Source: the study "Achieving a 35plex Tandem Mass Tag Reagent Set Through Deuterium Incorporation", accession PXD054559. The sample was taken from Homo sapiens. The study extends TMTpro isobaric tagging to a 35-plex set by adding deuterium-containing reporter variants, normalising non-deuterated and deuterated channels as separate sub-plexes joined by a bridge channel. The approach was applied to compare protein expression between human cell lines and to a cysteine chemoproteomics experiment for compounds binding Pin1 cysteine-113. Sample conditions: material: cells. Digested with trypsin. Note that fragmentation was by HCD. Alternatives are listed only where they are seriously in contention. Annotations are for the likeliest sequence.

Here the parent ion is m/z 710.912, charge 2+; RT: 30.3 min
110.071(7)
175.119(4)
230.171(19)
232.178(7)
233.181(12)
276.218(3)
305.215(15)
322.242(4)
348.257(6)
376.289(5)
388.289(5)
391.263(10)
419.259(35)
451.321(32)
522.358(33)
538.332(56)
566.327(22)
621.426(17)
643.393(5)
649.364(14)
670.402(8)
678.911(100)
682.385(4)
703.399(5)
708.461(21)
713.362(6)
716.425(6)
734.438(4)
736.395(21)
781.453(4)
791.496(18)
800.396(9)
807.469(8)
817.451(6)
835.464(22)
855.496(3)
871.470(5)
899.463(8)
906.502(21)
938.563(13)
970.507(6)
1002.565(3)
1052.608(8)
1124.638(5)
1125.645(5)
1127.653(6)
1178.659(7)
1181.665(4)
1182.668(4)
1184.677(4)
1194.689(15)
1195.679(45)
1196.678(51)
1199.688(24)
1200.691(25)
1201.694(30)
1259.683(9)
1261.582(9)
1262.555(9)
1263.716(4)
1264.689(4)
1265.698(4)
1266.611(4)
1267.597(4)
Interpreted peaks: 451.321 -> y1 +K[TMTpro]; 522.358 -> y2 +A; 621.426 -> y3 +V; 708.461 -> y4 +S; 855.496 -> y5 +M[Oxidation]; 1002.565 -> y6 +F; 419.259 -> b1 +[TMTpro]-N; 566.327 -> b2 +F; 713.362 -> b3 +M[Oxidation]; 800.396 -> b4 +S; 899.463 -> b5 +V; 970.507 -> b6 +A; 791.496 -> y5-CH4SO; 938.563 -> y6-CH4SO; 649.364 -> b3-CH4SO; 736.395 -> b4-CH4SO; 835.464 -> b5-CH4SO; 906.502 -> b6-CH4SO; 391.263 -> a1; 538.332 -> a2; 871.470 -> a5; 678.911 -> prec-CH4SO 2+; 305.215 -> intact tag
Sequence: [TMTpro]-NFM[Oxidation]SVAK[TMTpro]
Probability: 0.99
Lower-ranked matches: none
Modified residues: a TMTpro tag on the N-terminus, oxidation on M3 and a TMTpro tag on K7 | Calculated mass: 1419.8041 Da | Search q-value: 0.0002 | Precursor neutral mass: 1419.809 Da